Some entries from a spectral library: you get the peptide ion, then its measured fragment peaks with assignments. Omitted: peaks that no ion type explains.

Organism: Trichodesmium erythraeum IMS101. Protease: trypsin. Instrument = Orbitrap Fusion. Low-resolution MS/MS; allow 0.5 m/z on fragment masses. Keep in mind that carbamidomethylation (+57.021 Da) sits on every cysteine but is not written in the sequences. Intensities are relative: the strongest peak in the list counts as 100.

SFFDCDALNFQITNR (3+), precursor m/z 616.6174
175.10 100 y1
207.16 60 a2
235.14 36 b2
390.24 58 y3
503.27 92 y4
504.14 34 y4 M+1
609.21 40 b10^2+
631.43 60 y5
778.36 66 y6
779.30 34 y6 M+1
892.37 65 y7
893.40 39 y7 M+1
P(correct): 0.99

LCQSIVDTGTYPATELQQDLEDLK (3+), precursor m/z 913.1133
136.10 100 Y immonium
260.15 37 y2
274.12 28 b2
402.16 33 b3
471.20 39 b4-H2O
486.21 22 y4-H2O
504.21 58 y4
505.34 22 y4 M+1
584.22 32 b5-H2O
617.31 51 y5
668.33 19 b12^2+
683.33 26 b6-H2O
701.30 30 b6
732.35 26 y6
816.39 27 b7
842.36 28 y7-H2O
860.35 28 y7
861.40 20 y7 M+1
917.36 22 b8
957.38 31 b9-NH3
1101.50 42 y9
1102.44 25 y9 M+1
1331.57 32 y11
P(correct): 0.99

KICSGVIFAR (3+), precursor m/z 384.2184
158.13 13 y1-NH3
175.18 51 y1
197.18 8 y3^2+
229.18 18 y2-NH3
242.20 4 b2
246.18 27 y2
303.21 17 y5^2+
376.18 24 y3-NH3
377.24 6 y3-NH3 M+1
393.22 100 y3
402.26 5 b3
506.28 52 y4
546.26 15 b5
645.33 11 b6
P(correct): 0.99

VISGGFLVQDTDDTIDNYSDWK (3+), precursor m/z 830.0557
136.08 12 Y immonium
147.13 15 y1
159.07 28 W immonium
185.21 82 a2
213.20 35 b2
315.14 20 y2-H2O
333.19 99 y2
448.20 55 y3
449.22 17 y3 M+1
533.28 26 a6
535.24 53 y4
536.25 13 y4 M+1
543.25 28 b6-H2O
561.28 74 b6
562.24 33 b6 M+1
646.37 20 a7
674.39 42 b7 or b13^2+
698.29 30 y5
773.41 31 b8
795.28 18 y6-NH3
812.37 48 y6
910.32 14 y7-NH3
927.43 100 y7
928.39 60 y7 M+1
1040.44 40 y8
1141.44 24 y9
1142.48 19 y9 M+1
P(correct): 0.99

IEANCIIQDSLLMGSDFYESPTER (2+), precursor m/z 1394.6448
157.04 16 y1-H2O
175.18 22 y1
243.09 16 b2
296.16 14 b3-H2O
314.08 23 b3
387.20 13 y3-H2O
428.09 28 b4
502.24 56 y4
503.28 14 y4 M+1
570.24 17 b5-H2O
571.27 26 y5-H2O or b5-NH3
588.28 42 b5
589.24 94 y5
590.28 14 y5 M+1
673.23 12 a6
684.28 15 b6-NH3
701.38 26 b6
718.44 17 y6
797.29 22 b7-NH3
881.42 17 y7
1028.48 79 y8
1029.35 37 y8 M+1
1143.51 18 y9
1144.51 15 b10
1212.48 15 y10-H2O
1229.57 15 a11
1230.49 18 y10
1287.53 100 y11
1288.55 41 y11 M+1
1418.55 63 y12
1419.60 26 y12 M+1
1531.62 17 y13
1532.60 19 y13 M+1
1731.83 16 y15
P(correct): 0.99